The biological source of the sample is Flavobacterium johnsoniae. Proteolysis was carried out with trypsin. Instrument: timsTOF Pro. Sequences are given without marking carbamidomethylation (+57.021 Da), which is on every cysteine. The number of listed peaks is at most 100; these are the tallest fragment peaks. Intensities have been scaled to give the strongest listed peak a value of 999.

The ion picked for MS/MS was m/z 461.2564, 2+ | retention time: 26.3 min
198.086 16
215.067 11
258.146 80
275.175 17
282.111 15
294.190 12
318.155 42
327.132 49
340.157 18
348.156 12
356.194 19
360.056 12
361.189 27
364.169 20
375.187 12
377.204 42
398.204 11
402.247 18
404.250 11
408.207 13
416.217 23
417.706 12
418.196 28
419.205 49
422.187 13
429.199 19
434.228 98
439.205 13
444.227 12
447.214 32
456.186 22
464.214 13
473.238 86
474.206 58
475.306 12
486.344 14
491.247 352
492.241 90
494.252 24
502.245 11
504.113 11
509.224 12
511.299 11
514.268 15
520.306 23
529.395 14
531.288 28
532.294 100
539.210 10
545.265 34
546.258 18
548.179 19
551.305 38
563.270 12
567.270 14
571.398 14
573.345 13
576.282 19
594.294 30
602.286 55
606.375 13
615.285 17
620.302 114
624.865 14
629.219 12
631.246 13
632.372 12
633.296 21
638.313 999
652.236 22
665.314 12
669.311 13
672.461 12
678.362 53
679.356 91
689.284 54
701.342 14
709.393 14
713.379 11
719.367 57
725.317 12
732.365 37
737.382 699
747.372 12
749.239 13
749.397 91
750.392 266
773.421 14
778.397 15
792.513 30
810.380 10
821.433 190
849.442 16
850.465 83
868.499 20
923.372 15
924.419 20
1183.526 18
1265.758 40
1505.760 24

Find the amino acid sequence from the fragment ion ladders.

A neutral mass of 920.498 Da follows from the precursor at m/z 461.2564 with charge 2+.

y fragments, read from the C-terminus, starting with one water and one proton (19.018):
y ion 377.204: +358.186 = a gap (residues unknown)
y ion 434.228: +57.024 = G
y ion 491.247: +57.019 = G
y ion 638.313: +147.066 = F
y ion 737.382: +99.069 = V
y ion 850.465: +113.083 = L/I
The gap from the last y ion to the whole peptide (MH+) is 71.04, which corresponds to A

These singly charged ions give only part of the sequence: ALVFGG<gap 358.186>. L stands for leucine or isoleucine, which have the same mass.

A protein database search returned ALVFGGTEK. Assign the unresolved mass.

TEK weighs 358.185, for the gap of 358.186.
Total: 920.497 Da calculated, 920.498 Da from the precursor.

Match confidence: confident, 99%
Ion assignments: y6 at 638.31, y7 at 737.38, y5 at 491.25, y6-H2O at 620.30, y4 at 434.23, y5-H2O at 473.24, y8 at 850.47, y2-H2O at 258.15, y7-H2O at 719.37, y3 at 377.20, int VFGG at 361.19, y4-H2O at 416.22